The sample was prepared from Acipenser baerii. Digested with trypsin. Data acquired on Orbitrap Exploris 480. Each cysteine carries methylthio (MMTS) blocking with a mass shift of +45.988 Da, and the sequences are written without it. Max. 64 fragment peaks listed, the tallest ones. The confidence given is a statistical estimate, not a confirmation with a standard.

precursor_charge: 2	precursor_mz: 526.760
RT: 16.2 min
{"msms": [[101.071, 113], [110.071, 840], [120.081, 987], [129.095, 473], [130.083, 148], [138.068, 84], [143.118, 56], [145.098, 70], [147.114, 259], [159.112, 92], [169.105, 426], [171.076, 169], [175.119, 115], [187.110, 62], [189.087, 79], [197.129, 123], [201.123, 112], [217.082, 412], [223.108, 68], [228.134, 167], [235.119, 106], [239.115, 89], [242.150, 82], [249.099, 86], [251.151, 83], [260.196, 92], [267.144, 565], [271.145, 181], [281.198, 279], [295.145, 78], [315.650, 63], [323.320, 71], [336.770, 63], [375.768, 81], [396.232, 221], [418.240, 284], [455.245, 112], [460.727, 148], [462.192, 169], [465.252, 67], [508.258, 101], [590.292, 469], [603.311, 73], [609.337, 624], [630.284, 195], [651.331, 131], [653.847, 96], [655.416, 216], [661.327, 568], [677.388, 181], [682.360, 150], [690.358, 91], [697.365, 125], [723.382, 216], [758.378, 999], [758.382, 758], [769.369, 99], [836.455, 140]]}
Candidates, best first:
#1 FFPAGDDRK	0.95
Calculated monoisotopic mass: 1051.5087 Da
Bond coverage: 5 of 8
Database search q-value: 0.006
Neutral mass: 1051.505 Da
Interpreted peaks: 147.11 -> y1 | 418.24 -> y3 | 590.29 -> y5 | 661.33 -> y6 | 758.38 -> y7 | 295.15 -> b2 | 267.14 -> a2 | 120.08 -> immonium F